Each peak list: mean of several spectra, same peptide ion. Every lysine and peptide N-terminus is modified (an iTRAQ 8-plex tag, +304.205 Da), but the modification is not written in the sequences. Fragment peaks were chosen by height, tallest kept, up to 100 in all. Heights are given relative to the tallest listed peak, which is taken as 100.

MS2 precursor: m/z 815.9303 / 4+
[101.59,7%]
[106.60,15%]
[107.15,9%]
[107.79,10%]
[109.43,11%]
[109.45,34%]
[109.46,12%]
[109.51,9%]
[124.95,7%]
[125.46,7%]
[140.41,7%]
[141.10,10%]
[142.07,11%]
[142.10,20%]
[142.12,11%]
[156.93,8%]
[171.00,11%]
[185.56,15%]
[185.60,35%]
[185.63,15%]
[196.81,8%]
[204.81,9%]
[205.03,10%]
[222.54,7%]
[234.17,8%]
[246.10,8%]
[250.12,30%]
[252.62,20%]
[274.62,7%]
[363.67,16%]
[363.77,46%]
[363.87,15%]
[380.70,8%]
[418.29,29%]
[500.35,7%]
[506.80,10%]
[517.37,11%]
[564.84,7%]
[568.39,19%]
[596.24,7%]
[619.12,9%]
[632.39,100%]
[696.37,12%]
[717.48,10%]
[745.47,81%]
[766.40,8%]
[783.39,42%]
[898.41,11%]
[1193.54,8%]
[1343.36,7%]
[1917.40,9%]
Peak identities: 696.37 (y6) | 783.39 (y7) | 898.41 (y8) | 418.29 (b1) | 517.37 (b2) | 632.39 (b3) | 745.47 (b4) | 717.48 (a4) | 246.10 (int(SGT))
Best candidate: IVDIPTSALAFDPATGAGTIFDSGTVYTR, 90%
Calculated mass: 3259.6919 Da
Intensity explained: 36%
Bond coverage: 7 of 28
Residues the ladder does not order: P5-F21, G24-R29

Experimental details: The sample was taken from Arabidopsis thaliana. Peptides were fragmented with HCD.